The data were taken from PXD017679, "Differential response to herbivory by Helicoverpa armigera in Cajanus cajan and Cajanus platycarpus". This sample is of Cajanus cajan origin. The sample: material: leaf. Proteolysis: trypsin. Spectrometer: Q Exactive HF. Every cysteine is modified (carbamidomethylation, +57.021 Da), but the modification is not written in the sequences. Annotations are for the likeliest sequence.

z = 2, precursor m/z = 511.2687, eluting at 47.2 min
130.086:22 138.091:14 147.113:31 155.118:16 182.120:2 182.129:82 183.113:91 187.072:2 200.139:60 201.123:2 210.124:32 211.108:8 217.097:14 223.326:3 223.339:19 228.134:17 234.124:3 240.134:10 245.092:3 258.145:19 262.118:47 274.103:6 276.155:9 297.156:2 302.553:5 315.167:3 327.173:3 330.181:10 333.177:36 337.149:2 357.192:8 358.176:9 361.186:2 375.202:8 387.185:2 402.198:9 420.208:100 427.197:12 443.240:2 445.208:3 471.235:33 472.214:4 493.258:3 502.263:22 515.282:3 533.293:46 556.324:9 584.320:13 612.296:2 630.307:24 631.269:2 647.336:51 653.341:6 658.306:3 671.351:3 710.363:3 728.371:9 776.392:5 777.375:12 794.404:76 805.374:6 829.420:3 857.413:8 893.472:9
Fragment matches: y1-NH3 = 130.086, y1 = 147.113, int IS-H2O = 183.113, int GE = 187.072, a2 = 200.139, int IS = 201.123, b2-H2O = 210.124, b2-NH3 = 211.108, b2 = 228.134, int FN-CO = 234.124, y2-H2O = 258.145, int FN = 262.118, int SGE = 274.103, y2 = 276.155, y3-H2O = 315.167, y3 = 333.177, b3-H2O = 357.192, b3-NH3 = 358.176, int VFN = 361.186, b3 = 375.202, int ISGE = 387.185, y4-H2O = 402.198, y4 = 420.208, b4-H2O = 471.235, b4-NH3 = 472.214, parent-H2O(2+) = 502.263, y5-H2O = 515.282, y5 = 533.293, b5-H2O = 584.320, y6-NH3 = 630.307, y6 = 647.336, b6-H2O = 671.351, b7-H2O = 728.371, y7-H2O = 776.392, y7-NH3 = 777.375, y7 = 794.404, b8-H2O = 857.413, y8 = 893.472
Leading candidate: QVFNISGEK
ID confidence: 99%
Molecular formula: C45H72N12O15 | Error: -1.1 ppm | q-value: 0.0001 | Source protein: NAD-dependent epimerase/dehydratase domain-containing protein (KK1_010573, A0A151TWC4) | Protein's organism: Cajanus cajan | Neutral mass: 1020.523 Da